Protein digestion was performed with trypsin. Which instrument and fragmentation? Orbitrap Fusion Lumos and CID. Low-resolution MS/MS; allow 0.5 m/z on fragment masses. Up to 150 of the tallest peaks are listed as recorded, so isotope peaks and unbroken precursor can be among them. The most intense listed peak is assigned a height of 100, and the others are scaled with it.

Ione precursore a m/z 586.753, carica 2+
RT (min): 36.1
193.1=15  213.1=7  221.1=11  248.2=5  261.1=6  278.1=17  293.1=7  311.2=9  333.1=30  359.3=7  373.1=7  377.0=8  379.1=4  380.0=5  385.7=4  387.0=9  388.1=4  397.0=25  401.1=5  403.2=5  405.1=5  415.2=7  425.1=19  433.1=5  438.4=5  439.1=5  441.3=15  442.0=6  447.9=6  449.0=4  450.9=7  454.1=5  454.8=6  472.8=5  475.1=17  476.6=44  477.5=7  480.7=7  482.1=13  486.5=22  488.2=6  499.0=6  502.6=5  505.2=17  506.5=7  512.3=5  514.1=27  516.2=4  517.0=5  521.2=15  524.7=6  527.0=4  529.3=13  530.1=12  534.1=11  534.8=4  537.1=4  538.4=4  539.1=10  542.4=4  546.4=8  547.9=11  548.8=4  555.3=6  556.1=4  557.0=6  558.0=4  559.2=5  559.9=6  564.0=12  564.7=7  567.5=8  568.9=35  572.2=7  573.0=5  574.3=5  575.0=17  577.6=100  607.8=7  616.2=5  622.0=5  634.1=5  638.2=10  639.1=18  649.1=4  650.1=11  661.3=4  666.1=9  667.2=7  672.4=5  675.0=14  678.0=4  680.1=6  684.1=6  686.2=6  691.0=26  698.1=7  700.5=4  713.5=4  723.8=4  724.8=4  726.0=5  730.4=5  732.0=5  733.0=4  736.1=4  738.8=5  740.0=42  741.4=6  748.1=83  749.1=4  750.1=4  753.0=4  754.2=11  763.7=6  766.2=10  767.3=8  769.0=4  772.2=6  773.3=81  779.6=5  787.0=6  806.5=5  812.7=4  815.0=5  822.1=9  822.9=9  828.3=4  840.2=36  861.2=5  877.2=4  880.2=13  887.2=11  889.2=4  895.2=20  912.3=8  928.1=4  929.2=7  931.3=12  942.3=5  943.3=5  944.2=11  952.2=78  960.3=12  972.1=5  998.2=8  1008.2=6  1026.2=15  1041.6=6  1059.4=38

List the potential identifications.
GYGFGGEGDWK (firm)

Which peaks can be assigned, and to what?
a2 at 193.1, b2 at 221.1, b3 at 278.1, y2 at 333.1, a4 at 397.0, b4 at 425.1, y9++ at 476.6, b5 at 482.1, y4 at 505.2, b6 at 539.1, parent-H2O++ at 577.6, y5-H2O at 616.2, y5 at 634.1, b7-H2O at 650.1, y6 at 691.0, y7 at 748.1, y7 isotope at 749.1, b9-H2O at 822.1, b9 at 840.2, y8 at 895.2, y9 at 952.2, b10-H2O at 1008.2, b10 at 1026.2

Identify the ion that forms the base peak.
The ion observed at m/z 577.6 is parent-H2O++. It represents the whole peptide after loss of water.

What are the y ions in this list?
y2, y4, y5, y6, y7, y8 and y9.

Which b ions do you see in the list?
b2, b3, b4, b5, b6, b9 and b10.